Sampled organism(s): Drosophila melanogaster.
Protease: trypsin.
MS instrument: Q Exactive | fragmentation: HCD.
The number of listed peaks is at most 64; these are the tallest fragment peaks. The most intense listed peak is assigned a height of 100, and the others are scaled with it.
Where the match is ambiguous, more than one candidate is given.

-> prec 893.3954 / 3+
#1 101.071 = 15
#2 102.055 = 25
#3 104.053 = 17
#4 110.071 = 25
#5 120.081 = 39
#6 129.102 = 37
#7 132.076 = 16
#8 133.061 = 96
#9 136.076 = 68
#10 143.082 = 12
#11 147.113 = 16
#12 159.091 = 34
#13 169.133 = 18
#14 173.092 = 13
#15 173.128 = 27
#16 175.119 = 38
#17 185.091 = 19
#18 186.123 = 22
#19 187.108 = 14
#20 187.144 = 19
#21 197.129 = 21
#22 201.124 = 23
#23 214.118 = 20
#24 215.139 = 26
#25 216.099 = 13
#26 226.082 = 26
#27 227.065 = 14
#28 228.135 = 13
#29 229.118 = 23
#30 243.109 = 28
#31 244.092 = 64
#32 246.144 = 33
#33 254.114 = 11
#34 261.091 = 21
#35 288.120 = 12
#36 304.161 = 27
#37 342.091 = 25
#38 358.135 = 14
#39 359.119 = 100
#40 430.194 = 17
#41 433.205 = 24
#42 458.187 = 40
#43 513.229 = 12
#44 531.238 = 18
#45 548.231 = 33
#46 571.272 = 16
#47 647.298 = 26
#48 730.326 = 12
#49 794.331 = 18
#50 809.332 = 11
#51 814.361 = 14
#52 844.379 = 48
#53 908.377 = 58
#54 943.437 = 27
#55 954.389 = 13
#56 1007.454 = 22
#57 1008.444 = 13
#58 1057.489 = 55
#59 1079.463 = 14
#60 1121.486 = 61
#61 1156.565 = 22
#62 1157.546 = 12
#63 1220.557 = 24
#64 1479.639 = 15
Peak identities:
  175.119 y1
  304.161 y2
  433.205 y3
  548.231 y4
  647.298 y5
  794.331 y6
  908.377 y7
  1007.454 y8
  1121.486 y9
  1220.557 y10
  244.092 b2
  359.119 b3
  458.187 b4
  571.272 b5
  814.361 b7
  844.379 y7-CH4SO
  1057.489 y9-CH4SO
  1156.565 y10-CH4SO
  226.082 b2-H2O
  227.065 b2-NH3
  342.091 b3-NH3
  216.099 a2
  430.194 a4
  101.071 immonium Q
  102.055 immonium E
  104.053 immonium M
Candidate: DQDVLNEEEGDTLVNVNM(+15.99)VDEER
P(correct): 99%
Could also be: none close
Elemental formula: C107H172N30O48S | Calculated mass: 2677.1661 Da | Precursor mass error: -0.6 ppm | Explained intensity: 49% | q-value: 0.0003 | Observed mass: 2677.164 Da